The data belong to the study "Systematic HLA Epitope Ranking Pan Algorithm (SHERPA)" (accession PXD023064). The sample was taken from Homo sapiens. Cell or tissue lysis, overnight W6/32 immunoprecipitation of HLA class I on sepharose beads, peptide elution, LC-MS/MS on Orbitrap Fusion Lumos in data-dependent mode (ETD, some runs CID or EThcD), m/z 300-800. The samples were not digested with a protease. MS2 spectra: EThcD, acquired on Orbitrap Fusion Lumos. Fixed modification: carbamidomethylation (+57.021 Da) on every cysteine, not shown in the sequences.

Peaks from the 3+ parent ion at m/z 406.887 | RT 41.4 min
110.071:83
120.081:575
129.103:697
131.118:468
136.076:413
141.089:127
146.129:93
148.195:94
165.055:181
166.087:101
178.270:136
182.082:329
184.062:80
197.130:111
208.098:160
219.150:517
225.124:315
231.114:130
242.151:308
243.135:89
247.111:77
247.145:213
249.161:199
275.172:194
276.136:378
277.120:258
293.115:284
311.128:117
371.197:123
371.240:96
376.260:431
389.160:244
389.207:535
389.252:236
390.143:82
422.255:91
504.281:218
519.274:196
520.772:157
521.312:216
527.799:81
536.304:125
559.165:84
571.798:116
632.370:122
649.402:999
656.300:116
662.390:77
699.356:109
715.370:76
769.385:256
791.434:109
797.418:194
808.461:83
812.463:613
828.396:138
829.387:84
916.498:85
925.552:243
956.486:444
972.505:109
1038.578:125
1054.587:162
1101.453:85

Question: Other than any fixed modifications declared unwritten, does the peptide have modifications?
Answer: No, there is none to report.

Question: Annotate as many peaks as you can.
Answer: 120.081 immonium F | 136.076 immonium Y | 182.082 y_1 | 219.150 a_2 | 225.124 LE-H2O internal | 243.135 LE internal | 247.145 b_2 | 293.115 y_2-H2O | 311.128 y_2 | 504.281 b_4 | 521.312 c_4 | 527.799 c_8++ | 632.370 b_5 | 649.402 c_5 | 699.356 z_5 | 715.370 y_5 | 812.463 c_6 | 828.396 z_6 | 925.552 c_7 | 956.486 z_7 | 972.505 y_7 | 1054.587 c_8

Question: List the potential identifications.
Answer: FVKEKYLEY, probable

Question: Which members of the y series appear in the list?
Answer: y1, y2, y5 and y7.

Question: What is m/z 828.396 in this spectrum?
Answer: The peak at m/z 828.396 comes from z_6, that is, the last 6 residues (EKYLEY), charge 1+.

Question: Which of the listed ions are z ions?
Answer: z5, z6 and z7.